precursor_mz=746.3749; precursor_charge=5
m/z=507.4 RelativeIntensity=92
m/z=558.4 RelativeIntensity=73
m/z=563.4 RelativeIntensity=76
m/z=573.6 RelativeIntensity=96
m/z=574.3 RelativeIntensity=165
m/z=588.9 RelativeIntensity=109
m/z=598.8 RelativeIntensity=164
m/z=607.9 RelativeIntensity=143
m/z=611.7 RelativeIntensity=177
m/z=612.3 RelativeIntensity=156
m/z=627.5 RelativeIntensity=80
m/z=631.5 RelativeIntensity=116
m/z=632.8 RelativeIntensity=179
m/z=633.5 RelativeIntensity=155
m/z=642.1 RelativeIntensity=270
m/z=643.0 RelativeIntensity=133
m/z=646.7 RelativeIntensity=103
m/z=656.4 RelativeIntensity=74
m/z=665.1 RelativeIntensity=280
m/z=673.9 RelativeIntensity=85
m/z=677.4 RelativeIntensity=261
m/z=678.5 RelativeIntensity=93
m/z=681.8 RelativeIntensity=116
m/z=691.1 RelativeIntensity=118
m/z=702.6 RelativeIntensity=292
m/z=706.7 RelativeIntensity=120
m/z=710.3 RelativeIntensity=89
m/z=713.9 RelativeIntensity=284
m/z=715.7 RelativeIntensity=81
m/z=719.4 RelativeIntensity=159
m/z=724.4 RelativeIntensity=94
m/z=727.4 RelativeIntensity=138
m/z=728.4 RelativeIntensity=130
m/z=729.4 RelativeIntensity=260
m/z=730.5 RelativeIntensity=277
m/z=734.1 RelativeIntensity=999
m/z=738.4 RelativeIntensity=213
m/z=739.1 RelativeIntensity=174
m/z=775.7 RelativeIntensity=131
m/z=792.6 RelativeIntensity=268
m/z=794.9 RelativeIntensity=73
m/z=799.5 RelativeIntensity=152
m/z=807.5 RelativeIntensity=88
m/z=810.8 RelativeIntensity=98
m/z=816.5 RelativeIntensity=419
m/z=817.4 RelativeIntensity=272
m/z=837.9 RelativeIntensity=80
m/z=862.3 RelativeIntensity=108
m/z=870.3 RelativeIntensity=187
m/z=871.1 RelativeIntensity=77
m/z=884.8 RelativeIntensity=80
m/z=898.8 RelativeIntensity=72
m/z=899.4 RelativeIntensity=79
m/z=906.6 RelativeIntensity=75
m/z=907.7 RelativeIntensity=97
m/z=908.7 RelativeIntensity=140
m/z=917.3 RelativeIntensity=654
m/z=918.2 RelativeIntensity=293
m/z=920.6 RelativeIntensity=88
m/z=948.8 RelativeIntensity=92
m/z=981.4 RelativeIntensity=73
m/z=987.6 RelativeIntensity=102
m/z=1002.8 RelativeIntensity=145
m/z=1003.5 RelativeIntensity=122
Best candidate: HNMKVLPGMHHPIQM[Oxidation]KPADSEKNNAVEDRKLF
Estimated probability: 65%
Not ruled out: HNM[Oxidation]KVLPGMHHPIQMKPADSEKNNAVEDRKLF (confidence 15%); HNMKVLPGM[Oxidation]HHPIQMKPADSEKNNAVEDRKLF (confidence 10%)
The site of the modification is ambiguous.
Source protein: CUGBP Elav-like family member 1 (CELF1, Q92879)
Position in protein: 80-111
Protein's organism: Homo sapiens
Identified fragments (best match):
- 563.4: y(4)
- 807.5: y(6)
- 906.6: y(7)
- 917.3: y(16)^2+
- 981.4: y(17)^2+
- 816.5: y(21)^3+

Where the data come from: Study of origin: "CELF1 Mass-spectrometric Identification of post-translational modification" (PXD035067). Sample: Homo sapiens. Sample conditions: strain: MCF-10A; material: cells, GFP-CELF1 immunoprecipitate gel band; genotype: overexpression of GFP-tagged wild-type CELF1; extract: chymotrypsin digest. The proteins had been digested by chymotrypsin. Peptides were fragmented with CID and the spectra were recorded on Orbitrap Fusion Lumos. MS2 resolution: low (0.5 m/z tolerance).